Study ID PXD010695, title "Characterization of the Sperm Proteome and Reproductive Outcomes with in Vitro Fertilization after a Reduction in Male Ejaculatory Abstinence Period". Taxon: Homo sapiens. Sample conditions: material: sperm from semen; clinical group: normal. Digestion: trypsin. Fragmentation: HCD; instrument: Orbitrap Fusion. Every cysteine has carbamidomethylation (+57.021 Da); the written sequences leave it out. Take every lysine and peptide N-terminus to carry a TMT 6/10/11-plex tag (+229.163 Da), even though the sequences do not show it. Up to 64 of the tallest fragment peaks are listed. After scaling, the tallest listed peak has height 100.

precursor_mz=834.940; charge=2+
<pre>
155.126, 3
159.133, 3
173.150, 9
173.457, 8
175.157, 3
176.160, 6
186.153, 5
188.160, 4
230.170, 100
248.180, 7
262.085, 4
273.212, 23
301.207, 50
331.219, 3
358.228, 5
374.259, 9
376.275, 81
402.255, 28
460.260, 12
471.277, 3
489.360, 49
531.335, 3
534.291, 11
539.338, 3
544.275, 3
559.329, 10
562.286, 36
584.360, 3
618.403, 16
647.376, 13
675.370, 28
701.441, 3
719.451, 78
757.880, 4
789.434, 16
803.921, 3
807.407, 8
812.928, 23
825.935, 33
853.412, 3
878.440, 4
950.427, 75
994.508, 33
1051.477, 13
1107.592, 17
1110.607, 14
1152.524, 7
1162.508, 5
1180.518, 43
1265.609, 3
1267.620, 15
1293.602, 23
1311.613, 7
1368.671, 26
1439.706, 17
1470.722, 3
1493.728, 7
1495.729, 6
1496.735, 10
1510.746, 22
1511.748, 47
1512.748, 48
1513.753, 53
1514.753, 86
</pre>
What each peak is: tag ion at 230.170, int. TC at 262.085, a(1)+ at 273.212, b(1)+ at 301.207, a(2)+ at 374.259, y(1)+ at 376.275, b(2)+ at 402.255, y(2)+ at 489.360, a(3)+ at 534.291, b(3)-H2O+ at 544.275, b(3)+ at 562.286, y(3)+ at 618.403, a(4)+ at 647.376, b(4)+ at 675.370, y(4)-H2O+ at 701.441, y(4)+ at 719.451, prec-H2O++ at 825.935, b(6)+ at 950.427, y(6)+ at 994.508, b(7)+ at 1051.477, y(7)+ at 1107.592, a(8)+ at 1152.524, b(8)-H2O+ at 1162.508, b(8)+ at 1180.518, a(9)+ at 1265.609, y(8)+ at 1267.620, b(9)+ at 1293.602, y(9)+ at 1368.671
Best match: ATCLCDTEIK
Estimated confidence: confident
Modifications: only the fixed ones | Elemental formula: C64[13C]8H123N15[15N]2O23S2 | Calculated mass: 1667.8628 Da | Matched intensity: 64% | Cleavages seen: 8 of 9 | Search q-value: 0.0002 | Neutral mass: 1667.865 Da | Order taken from the database: C5-D6